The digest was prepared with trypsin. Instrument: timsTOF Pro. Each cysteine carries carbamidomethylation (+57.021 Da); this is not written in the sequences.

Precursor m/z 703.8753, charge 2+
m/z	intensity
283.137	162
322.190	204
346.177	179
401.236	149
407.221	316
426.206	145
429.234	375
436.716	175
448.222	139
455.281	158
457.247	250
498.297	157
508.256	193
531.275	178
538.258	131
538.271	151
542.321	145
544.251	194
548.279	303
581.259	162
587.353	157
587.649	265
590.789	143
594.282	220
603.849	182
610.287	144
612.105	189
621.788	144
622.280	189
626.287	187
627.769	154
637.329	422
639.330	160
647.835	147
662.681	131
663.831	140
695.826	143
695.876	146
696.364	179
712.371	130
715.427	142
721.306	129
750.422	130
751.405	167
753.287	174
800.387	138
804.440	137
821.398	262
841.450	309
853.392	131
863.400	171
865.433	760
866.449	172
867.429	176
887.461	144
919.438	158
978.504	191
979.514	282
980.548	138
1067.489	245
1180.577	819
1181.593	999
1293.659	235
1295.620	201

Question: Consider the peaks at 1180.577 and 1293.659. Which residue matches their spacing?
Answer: A gap of 113.082 fits leucine or isoleucine (L/I), residue mass 113.084.

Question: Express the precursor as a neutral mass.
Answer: It comes to 1405.736 Da, via (m/z − 1.00728) × 2.

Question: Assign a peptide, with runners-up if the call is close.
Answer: ILSDLN[Deamidated]LVMYPK (confidence 95%)

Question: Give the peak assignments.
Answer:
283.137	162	?
322.190	204	?
346.177	179	?
401.236	149	a4
407.221	316	y3
426.206	145	?
429.234	375	b4
436.716	175	?
448.222	139	?
455.281	158	?
457.247	250	?
498.297	157	?
508.256	193	?
531.275	178	?
538.258	131	?
538.271	151	y4
542.321	145	b5
544.251	194	?
548.279	303	?
581.259	162	?
587.353	157	?
587.649	265	?
590.789	143	y10 2+
594.282	220	?
603.849	182	?
610.287	144	?
612.105	189	?
621.788	144	?
622.280	189	?
626.287	187	?
627.769	154	?
637.329	422	y5
639.330	160	b6-H2O
647.835	147	?
662.681	131	?
663.831	140	?
695.826	143	?
695.876	146	?
696.364	179	?
712.371	130	?
715.427	142	?
721.306	129	?
750.422	130	y6
751.405	167	?
753.287	174	?
800.387	138	?
804.440	137	?
821.398	262	?
841.450	309	?
853.392	131	?
863.400	171	?
865.433	760	y7
866.449	172	?
867.429	176	?
887.461	144	?
919.438	158	?
978.504	191	y8
979.514	282	?
980.548	138	?
1067.489	245	?
1180.577	819	y10
1181.593	999	?
1293.659	235	y11
1295.620	201	?

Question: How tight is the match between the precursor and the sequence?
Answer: Calculated m/z 703.8836 implies an error of -11.8 ppm.

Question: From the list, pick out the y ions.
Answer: y3, y4, y5, y6, y7, y8, y10 and y11.

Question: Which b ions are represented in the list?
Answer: b4 and b5.